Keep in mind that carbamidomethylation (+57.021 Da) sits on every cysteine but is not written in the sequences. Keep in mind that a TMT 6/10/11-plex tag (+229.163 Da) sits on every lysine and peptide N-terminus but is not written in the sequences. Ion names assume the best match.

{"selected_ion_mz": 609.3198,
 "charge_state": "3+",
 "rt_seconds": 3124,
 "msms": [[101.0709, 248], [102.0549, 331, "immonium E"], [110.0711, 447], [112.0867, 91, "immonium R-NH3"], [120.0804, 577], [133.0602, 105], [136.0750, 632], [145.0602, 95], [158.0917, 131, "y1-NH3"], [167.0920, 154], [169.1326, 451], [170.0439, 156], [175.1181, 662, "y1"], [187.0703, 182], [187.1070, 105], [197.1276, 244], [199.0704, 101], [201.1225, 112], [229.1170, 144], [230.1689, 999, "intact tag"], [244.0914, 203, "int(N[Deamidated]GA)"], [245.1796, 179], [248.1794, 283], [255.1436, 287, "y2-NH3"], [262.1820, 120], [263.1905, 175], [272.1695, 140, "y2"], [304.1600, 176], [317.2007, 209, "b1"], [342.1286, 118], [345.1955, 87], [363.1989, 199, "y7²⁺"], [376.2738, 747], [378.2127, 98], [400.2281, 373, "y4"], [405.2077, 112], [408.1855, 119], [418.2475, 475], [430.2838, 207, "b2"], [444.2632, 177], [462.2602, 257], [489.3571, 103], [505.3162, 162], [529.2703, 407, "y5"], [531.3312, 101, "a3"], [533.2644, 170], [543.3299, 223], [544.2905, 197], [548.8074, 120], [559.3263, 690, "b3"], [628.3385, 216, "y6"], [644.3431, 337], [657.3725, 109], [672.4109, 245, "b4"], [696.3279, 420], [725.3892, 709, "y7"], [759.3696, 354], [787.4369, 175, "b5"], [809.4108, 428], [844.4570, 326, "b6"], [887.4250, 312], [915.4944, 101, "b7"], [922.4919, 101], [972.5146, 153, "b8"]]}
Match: SLELN[Deamidated]GAGEPVEGAPR
Confidence in the match: 0.99
Next best: none
PTMs: deamidation on N5 | Molecular formula: C75[13C]4H129N20[15N]O28 | Theoretical neutral mass: 1824.9420 Da | Error: -2.4 ppm | Share of listed intensity explained: 41% | Cleavages seen: 14 of 15 | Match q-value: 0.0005 | Organism: Mus musculus | Precursor neutral mass: 1824.938 Da

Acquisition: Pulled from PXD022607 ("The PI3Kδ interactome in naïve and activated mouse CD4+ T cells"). The sample is from Mus musculus. Experimental condition: material: CD4+ T cell blasts; extract: streptavidin affinity purification; mixed: p110δ-AviTag vs control pull-down, unstimulated vs TCR-stimulated. Proteins were digested with trypsin. Fragmentation by HCD; spectra measured on Q Exactive Plus.